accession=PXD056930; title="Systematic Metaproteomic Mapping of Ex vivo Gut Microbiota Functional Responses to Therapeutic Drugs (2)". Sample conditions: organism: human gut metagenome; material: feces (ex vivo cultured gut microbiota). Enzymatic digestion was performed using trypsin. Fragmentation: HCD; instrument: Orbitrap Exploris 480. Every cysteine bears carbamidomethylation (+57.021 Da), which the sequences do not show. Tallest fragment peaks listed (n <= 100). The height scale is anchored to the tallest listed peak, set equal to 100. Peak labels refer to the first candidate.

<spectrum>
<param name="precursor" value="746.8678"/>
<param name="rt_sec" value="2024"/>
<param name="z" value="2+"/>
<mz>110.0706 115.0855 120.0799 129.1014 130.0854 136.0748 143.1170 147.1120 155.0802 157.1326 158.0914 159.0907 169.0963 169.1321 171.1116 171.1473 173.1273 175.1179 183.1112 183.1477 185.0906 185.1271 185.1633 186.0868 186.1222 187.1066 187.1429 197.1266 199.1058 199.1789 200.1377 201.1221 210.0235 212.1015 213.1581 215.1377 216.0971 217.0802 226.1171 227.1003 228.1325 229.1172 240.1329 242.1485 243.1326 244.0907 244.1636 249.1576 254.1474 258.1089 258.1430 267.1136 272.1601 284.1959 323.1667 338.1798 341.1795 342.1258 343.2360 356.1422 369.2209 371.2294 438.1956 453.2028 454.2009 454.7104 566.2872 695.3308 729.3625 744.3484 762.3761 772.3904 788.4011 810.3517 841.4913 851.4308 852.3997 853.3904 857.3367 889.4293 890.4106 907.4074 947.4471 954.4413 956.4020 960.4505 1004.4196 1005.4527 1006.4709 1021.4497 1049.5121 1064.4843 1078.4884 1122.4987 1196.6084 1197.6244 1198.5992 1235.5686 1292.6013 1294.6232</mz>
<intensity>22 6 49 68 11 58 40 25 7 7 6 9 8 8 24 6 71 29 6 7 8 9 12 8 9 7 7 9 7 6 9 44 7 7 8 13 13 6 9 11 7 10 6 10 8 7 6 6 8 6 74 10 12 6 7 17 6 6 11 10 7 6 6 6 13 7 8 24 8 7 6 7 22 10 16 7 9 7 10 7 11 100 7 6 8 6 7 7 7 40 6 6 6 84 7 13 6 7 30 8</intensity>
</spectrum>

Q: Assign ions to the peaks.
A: 338.1798: y2, 453.2028: y3, 566.2872: y4, 695.3308: y5, 810.3517: y6, 907.4074: y7, 1021.4497: y8, 1122.4987: y9, 1292.6013: y11, 201.1221: b2, 258.1430: b3, 371.2294: b4, 1004.4196: y8-NH3, 183.1112: b2-H2O, 240.1329: b3-H2O, 1294.6232: b12-NH3, 173.1273: a2, 143.1170: internal-LG-CO, 171.1116: internal-LG, 187.1429: internal-IT-CO, 197.1266: internal-IT-H2O, 212.1015: internal-NP, 215.1377: internal-IT, 216.0971: internal-TN, 229.1172: internal-ID, 243.1326: internal-EI, 254.1474: internal-GIT-H2O, 272.1601: internal-GIT, 284.1959: internal-LGI, 342.1258: internal-PDE, 136.0748: immonium Y

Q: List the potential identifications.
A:
1. SLGITNPDEIDRY (0.99)

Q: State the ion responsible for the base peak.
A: m/z 907.4074 represents y7, namely the last 7 residues (PDEIDRY), charge 1+.

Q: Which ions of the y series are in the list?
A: y2, y3, y4, y5, y6, y7, y8, y9 and y11.

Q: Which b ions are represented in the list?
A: b2, b3 and b4.

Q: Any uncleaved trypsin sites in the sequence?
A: 1: after R12.